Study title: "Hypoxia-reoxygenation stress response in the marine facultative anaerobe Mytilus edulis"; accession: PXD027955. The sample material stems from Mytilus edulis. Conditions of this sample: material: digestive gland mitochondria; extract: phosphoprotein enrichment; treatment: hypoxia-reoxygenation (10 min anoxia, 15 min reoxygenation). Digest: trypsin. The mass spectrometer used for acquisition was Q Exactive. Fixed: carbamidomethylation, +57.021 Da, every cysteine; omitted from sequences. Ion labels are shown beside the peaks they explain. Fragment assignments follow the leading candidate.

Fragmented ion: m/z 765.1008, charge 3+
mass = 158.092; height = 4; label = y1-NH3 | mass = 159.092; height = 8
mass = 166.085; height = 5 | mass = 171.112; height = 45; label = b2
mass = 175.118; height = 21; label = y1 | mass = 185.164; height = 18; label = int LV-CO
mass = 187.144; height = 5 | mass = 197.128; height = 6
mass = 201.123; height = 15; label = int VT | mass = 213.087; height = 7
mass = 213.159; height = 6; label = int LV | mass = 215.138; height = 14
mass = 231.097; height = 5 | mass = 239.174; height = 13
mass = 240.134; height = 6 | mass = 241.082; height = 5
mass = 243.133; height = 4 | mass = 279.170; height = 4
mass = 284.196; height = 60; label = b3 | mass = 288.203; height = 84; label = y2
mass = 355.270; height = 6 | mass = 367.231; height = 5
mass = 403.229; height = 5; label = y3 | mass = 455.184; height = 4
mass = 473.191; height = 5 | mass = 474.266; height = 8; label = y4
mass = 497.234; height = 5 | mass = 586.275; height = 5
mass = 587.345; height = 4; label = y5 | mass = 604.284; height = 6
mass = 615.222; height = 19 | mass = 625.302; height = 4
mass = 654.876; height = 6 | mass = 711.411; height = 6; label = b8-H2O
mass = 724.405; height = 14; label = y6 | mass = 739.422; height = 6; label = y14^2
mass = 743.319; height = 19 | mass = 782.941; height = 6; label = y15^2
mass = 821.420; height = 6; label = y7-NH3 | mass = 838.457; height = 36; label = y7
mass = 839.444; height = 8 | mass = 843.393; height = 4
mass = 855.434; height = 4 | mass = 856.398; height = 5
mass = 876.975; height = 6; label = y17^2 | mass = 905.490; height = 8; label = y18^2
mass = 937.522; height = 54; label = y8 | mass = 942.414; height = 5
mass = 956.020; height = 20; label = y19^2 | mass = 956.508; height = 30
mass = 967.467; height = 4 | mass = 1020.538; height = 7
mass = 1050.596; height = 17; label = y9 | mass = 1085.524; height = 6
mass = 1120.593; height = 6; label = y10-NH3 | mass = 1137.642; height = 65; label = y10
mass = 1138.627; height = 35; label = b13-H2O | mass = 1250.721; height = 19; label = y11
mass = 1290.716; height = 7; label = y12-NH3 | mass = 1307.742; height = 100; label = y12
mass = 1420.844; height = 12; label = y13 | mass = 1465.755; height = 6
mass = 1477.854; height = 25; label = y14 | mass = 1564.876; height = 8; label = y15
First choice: VALVTGSTSGIGLSIVNHLADLR
Confidence: 99%
Competing matches: none found
Formula: C100H173N29O32; Theoretical neutral mass: 2292.2801 Da; Precursor mass error: +0.2 ppm; Matched intensity: 75%; Bond coverage: 20 of 22; Source protein: 3-oxoacyl-[acyl-carrier-protein] reductase (MEDL_16182, A0A8S3R377); Precursor neutral mass: 2292.281 Da